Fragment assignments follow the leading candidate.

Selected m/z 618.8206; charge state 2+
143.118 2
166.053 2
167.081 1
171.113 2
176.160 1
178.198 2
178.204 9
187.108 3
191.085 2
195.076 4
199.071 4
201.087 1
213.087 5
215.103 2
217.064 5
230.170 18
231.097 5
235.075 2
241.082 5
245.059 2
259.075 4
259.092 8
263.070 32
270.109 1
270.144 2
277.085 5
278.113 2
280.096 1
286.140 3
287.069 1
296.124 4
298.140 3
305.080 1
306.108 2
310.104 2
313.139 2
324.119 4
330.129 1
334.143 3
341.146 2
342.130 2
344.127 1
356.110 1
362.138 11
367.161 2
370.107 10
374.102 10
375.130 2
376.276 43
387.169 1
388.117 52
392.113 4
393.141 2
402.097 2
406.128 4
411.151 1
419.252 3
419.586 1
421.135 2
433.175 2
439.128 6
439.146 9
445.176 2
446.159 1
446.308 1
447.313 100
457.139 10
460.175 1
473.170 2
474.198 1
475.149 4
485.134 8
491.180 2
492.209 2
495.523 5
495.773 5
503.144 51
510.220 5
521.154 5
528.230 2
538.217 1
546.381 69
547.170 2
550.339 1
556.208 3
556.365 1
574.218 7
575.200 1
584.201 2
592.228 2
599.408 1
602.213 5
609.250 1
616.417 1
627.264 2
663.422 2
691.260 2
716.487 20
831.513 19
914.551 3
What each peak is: 376.276 is y1; 447.313 is y2; 546.381 is y3; 716.487 is y5; 831.513 is y6; 259.092 is b2; 406.128 is b3; 521.154 is b4; 691.260 is b6; 599.408 is y4-H2O; 914.551 is y7-CH4SO; 241.082 is b2-H2O; 342.130 is b3-CH4SO; 388.117 is b3-H2O; 503.144 is b4-H2O; 602.213 is b5-H2O; 627.264 is b6-CH4SO; 231.097 is a2; 143.118 is internal VA-CO; 171.113 is internal VA; 187.108 is internal DV-CO; 215.103 is internal DV; 235.075 is internal M[Oxidation]D-CO; 259.075 is internal EM[Oxidation]-H2O; 263.070 is internal M[Oxidation]D; 277.085 is internal EM[Oxidation]; 286.140 is internal DVA; 362.138 is internal M[Oxidation]DV; 374.102 is internal EM[Oxidation]D-H2O; 392.113 is internal EM[Oxidation]D; 433.175 is internal M[Oxidation]DVA; 491.180 is internal EM[Oxidation]DV; 230.170 is intact tag
Top candidate: EEM[Oxidation]DVAVAK[TMT6plex] - confident, 99%
Modifications: oxidation on M3 and a TMT 6/10/11-plex tag on K9; Precursor error: -0.3 ppm; Explained intensity: 72%; Bond coverage: 6 of 8; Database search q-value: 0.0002; Taxon: Mus musculus; Neutral mass: 1235.627 Da

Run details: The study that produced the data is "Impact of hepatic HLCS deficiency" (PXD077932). Sample source (organism): Mus musculus. The sample: run type: fraction series; material: liver; genotype: Hlcs floxed; time: 24 h fasted; tmt mix: eGFP-injected control and iCre-injected Hlcs liver knockout; fraction: 18. enzyme=trypsin. Mass spectrometer: Orbitrap Fusion Lumos. Fragmentation method: HCD.